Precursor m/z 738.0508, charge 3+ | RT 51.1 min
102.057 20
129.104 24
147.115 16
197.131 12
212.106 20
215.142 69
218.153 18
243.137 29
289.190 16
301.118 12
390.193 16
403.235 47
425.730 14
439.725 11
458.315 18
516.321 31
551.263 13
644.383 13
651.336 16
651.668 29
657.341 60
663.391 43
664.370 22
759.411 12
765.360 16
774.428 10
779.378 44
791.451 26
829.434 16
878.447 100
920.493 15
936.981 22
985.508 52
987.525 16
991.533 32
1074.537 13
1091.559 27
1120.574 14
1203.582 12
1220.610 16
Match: EIPNTGEDQLKDLDADGIIR
Confidence in the match: 90%
Molecular formula: C93H154N26O36; Theoretical neutral mass: 2211.1019 Da; Share of listed intensity explained: 32%; Bond coverage: 7 of 19; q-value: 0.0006; Neutral mass: 2211.131 Da; Residues the ladder does not order: E1-I2, N4-T5, G6-K11, D12-L13, A15-D16, G17-R20
Peak identities:
102.057 → a1
215.142 → a2
243.137 → b2
458.315 → y4
644.383 → y6
657.341 → y18^3
759.411 → y7
829.434 → y15^2
936.981 → y17^2
985.508 → y18^2
987.525 → y9
Another precursor seems to contribute: LGEHNIDVLEGNEQFINAAK/3 at m/z 737.72, with y1 147.115, y2 218.153, y3 289.190, y4 403.235, y5 516.321, b5 551.263, y6 663.391, b7 779.378, y7 791.451, b8 878.447, y8 920.493, b9 991.533, y10 1091.559, b10 1120.574, y11 1220.610

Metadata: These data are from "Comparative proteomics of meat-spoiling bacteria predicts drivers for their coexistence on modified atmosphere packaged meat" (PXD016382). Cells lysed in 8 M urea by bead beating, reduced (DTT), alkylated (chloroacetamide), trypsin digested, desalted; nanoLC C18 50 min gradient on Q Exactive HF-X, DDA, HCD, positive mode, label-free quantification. Recorded for this sample: material: bacterial cells; medium: meat simulation medium; time: exponential growth phase. Enzymatic digestion was performed using trypsin. The peptide ions were fragmented by HCD; the mass spectrometer was Q Exactive HF-X.